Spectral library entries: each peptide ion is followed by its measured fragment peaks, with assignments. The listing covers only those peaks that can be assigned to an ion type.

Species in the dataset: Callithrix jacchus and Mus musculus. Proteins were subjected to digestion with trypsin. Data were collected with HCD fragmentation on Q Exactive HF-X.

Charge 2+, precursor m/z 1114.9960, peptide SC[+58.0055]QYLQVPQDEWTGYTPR
175.119 5 y1
242.149 4 internal LQ
249.053 3 b2
272.172 5 y2
290.080 3 internal C[+58.0055]Q
292.129 3 internal QY
373.219 5 y3
377.111 14 b3
405.213 6 internal QYL
512.179 4 a4
522.163 3 b4-H2O
540.174 13 b4
593.305 4 y5
625.261 4 a5
635.247 3 b5-H2O
653.259 9 b5
694.353 3 y6
781.316 5 b6
862.381 3 b7-H2O
863.363 3 b7-NH3
1009.471 8 y8
1124.507 3 y9
1331.609 3 y11-H2O
1332.579 3 y11-NH3
1349.609 100 y11
1448.678 17 y12
1559.710 6 y13-NH3
1576.733 10 y13
1689.821 5 y14
Match probability: 0.99

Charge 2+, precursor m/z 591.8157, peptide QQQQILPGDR
84.045 30 immonium Q-NH3
86.097 100 immonium L/I
101.071 36 a1
158.093 13 y1-NH3
175.118 83 y1
239.113 14 b2-H2O
240.099 28 b2-NH3
257.125 23 b2
368.156 14 b3-NH3
444.220 76 y4
496.220 15 b4-NH3
557.301 37 y5
582.808 23 parent-H2O++
670.396 17 y6
798.443 16 y7
926.523 15 y8
Match probability: 0.99

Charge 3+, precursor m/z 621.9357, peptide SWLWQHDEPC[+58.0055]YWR
136.075 38 immonium Y
159.092 60 immonium W
175.119 65 y1
246.123 100 a2
274.118 75 b2
782.327 58 y5
911.359 29 y6
1026.394 34 y7
1163.452 39 y8
Match probability: 0.99

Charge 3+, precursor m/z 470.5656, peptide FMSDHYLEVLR
102.055 8 immonium E
104.053 8 immonium M
110.071 33 immonium H
120.081 100 immonium F
136.075 17 immonium Y
158.095 7 y1-NH3
175.118 19 y1
201.123 27 internal EV-CO
229.118 23 internal EV
243.133 4 internal LE
251.121 18 a2
288.202 5 y2
322.114 7 internal SDH-H2O
340.122 10 internal SDH
387.271 7 y3
465.261 8 y7++
516.314 10 y4
566.294 7 y9++
629.395 23 y5
631.813 6 y10++
792.458 24 y6
Match probability: 0.99